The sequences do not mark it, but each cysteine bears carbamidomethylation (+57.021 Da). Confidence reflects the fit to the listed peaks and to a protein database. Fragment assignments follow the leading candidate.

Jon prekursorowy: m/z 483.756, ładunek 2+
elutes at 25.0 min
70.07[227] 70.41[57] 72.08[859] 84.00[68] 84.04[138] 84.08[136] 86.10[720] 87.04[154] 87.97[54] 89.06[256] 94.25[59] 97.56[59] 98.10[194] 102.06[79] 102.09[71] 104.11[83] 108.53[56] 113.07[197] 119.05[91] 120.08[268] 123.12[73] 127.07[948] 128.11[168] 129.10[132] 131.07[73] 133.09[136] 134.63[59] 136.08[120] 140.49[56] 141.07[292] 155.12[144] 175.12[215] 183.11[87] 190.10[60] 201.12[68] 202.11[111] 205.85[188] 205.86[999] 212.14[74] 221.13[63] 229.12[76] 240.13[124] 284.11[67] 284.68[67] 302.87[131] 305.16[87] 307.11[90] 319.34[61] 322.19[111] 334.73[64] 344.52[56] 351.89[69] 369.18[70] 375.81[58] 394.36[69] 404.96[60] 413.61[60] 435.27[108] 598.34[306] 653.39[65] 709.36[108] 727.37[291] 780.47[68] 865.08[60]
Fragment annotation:
- 175.12: y1+ +R
- 322.19: y2+ +F
- 435.27: y3+ +L
- 598.34: y4+ +Y
- 727.37: y5+ +E
- 84.04: b1+ +[Delta:H(2)C(2)]-G
- 141.07: b2+ +G
- 240.13: b3+ +V
- 369.18: b4+ +E
- 305.16: y2-NH3+
- 709.36: y5-H2O+
- 113.07: a2+
- 212.14: a3+
- 201.12: internal VE-CO
- 229.12: internal VE
- 72.08: V immonium
- 86.10: L/I immonium
- 102.06: E immonium
- 120.08: F immonium
- 136.08: Y immonium
Rank 1: [Delta:H(2)C(2)]-GGVEYLFR
Confidence: fairly confident
Intensity explained: 42% | Bonds covered: 7 of 7 | Source protein: Titin (Ttn, A2ASS6) | Precursor neutral mass: 965.497 Da

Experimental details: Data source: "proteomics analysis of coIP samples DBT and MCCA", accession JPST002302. The biological source of the sample is Mus musculus. The sample: treatment: anti-MCCA antibody pull-down. Enzyme used for proteolysis: trypsin. Recorded with HCD fragmentation (instrument: Q Exactive).